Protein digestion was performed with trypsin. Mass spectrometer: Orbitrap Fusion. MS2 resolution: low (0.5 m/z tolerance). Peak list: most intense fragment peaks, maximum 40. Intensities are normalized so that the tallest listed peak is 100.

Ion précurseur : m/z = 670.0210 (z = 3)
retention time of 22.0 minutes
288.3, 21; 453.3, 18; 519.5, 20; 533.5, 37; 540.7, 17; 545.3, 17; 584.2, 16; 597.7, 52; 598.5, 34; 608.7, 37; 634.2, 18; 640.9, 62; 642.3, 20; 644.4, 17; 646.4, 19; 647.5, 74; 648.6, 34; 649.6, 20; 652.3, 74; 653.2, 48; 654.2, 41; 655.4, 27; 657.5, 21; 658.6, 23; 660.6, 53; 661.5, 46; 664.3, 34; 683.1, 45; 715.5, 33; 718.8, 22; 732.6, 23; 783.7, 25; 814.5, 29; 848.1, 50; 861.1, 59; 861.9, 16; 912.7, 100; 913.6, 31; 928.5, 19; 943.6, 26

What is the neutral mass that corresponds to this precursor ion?
2007.041 Da. Working: subtract the proton mass 1.00728 from the m/z, then multiply by 3.

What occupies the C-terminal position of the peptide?
R, arginine.

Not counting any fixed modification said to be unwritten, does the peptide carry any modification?
No, there is none to report.

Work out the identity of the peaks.
288.3 y2 +LR | 545.3 y4 +QE | 644.4 y5 +V | 715.5 y6 +A | 814.5 y7 +V | 943.6 y8 +E | 540.7 y9 2+ +H | 718.8 y12 2+ +TRV | 783.7 y13 2+ +E | 848.1 y14 2+ +E | 912.7 y15 2+ +E | 608.7 y15 3+ | 928.5 b8 | 533.5 b9 2+ +H | 597.7 b10 2+ +E | 647.5 b11 2+ +V | 683.1 b12 2+ +A | 732.6 b13 2+ +V | 861.1 b15 2+ +QE | 664.3 parent-H2O 3+

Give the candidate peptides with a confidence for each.
ALEEETRVHEVAVQELR [very strong, 99%]

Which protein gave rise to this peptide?
Myosin heavy chain 14 (MYH14, A0A9L0STC4), residues 1285 to 1301.

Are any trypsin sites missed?
1, namely after R7.

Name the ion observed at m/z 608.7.
m/z 608.7, ion y15 3+, the last 15 residues (EEETRVHEVAVQELR), charge 3+.

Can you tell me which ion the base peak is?
For m/z 912.7, the assignment is y15 2+: the last 15 residues (EEETRVHEVAVQELR), charge 2+.